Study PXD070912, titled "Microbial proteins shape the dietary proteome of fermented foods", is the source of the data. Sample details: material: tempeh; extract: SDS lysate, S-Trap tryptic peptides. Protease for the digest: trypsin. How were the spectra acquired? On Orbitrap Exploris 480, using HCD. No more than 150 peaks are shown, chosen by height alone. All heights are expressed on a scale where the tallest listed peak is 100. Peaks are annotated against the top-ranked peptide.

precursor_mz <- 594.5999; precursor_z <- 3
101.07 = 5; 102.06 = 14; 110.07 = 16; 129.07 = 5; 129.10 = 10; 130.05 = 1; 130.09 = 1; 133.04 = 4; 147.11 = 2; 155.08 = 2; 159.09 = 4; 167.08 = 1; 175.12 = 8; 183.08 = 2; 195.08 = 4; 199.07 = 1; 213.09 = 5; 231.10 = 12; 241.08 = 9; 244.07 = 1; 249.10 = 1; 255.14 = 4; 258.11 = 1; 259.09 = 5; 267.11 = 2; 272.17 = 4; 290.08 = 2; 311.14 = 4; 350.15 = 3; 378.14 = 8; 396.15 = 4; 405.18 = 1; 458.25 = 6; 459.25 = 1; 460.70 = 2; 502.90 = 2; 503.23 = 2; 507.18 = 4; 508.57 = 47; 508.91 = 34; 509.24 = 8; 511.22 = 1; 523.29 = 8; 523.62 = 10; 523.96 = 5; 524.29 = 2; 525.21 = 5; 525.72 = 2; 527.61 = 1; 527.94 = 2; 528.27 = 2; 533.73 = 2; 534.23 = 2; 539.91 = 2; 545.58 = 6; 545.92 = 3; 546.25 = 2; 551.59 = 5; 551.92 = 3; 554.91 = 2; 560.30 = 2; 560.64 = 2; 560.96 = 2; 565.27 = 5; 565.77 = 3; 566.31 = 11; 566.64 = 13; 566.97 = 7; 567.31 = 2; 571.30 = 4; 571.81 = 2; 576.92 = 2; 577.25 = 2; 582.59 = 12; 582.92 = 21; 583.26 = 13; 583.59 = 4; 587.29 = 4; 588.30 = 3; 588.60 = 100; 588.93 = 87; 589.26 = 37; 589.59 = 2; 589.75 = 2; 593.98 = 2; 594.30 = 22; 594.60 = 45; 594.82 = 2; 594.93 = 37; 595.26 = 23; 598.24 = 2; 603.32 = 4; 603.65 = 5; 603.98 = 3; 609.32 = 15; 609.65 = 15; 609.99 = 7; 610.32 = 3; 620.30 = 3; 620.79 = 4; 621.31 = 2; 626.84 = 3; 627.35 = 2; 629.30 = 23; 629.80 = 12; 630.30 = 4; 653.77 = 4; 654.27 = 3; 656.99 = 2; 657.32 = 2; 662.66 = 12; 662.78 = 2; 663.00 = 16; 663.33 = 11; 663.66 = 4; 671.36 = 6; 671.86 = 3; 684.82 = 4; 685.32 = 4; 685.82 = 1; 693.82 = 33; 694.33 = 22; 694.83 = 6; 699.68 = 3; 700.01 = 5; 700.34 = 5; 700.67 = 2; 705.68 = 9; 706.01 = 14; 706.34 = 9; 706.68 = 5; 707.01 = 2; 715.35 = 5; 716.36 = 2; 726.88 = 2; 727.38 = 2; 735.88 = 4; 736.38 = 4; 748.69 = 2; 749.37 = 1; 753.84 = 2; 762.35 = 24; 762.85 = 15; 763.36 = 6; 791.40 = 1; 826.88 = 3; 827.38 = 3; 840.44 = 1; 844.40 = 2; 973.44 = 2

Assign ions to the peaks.
175.12 -> y1 +R; 272.17 -> y2 +P; 458.25 -> y3 +W; 587.29 -> y4 +E; 715.35 -> y5 +Q; 844.40 -> y6 +E; 973.44 -> y7 +E; 565.27 -> y8(2+) +R; 629.30 -> y9(2+) +Q; 693.82 -> y10(2+) +E; 762.35 -> y11(2+) +H; 508.57 -> y11(3+); 826.88 -> y12(2+) +E; 551.59 -> y12(3+); 259.09 -> b2 +EE; 396.15 -> b3 +H; 405.18 -> b6(2+) +EQR; 534.23 -> b8(2+) +EE; 662.78 -> b10(2+) +QE; 255.14 -> y2-NH3; 620.30 -> y9-H2O(2+); 620.79 -> y9-NH3(2+); 684.82 -> y10-H2O(2+); 685.32 -> y10-NH3(2+); 753.84 -> y11-NH3(2+); 241.08 -> b2-H2O; 378.14 -> b3-H2O; 507.18 -> b4-H2O; 460.70 -> b7-H2O(2+); 525.21 -> b8-H2O(2+); 653.77 -> b10-H2O(2+); 102.06 -> a1; 231.10 -> a2; 588.60 -> precursor-H2O(3+); 594.60 -> precursor(3+); 249.10 -> int(EH-H2O); 258.11 -> int(EQ); 267.11 -> int(EH); 101.07 -> Imm-Q; 110.07 -> Imm-H; 159.09 -> Imm-W; 459.25 -> y3 iso1; 508.91 -> y11(3+) iso1; 509.24 -> y11(3+) iso2; 525.72 -> b8-H2O(2+) iso1; 551.92 -> y12(3+) iso1; 565.77 -> y8(2+) iso1; 588.30 -> y4 iso1; 588.93 -> precursor-H2O(3+) iso1; 589.26 -> precursor-H2O(3+) iso2; 589.59 -> precursor-H2O(3+) iso3; 594.93 -> precursor(3+) iso1; 595.26 -> precursor(3+) iso2; 629.80 -> y9(2+) iso1; 630.30 -> y9(2+) iso2; 654.27 -> b10-H2O(2+) iso1; 685.82 -> y10-NH3(2+) iso1; 694.33 -> y10(2+) iso1; 694.83 -> y10(2+) iso2; 716.36 -> y5 iso1; 762.85 -> y11(2+) iso1; 763.36 -> y11(2+) iso2; 827.38 -> y12(2+) iso1

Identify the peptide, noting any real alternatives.
  EEHEQREEQEWPR (0.99)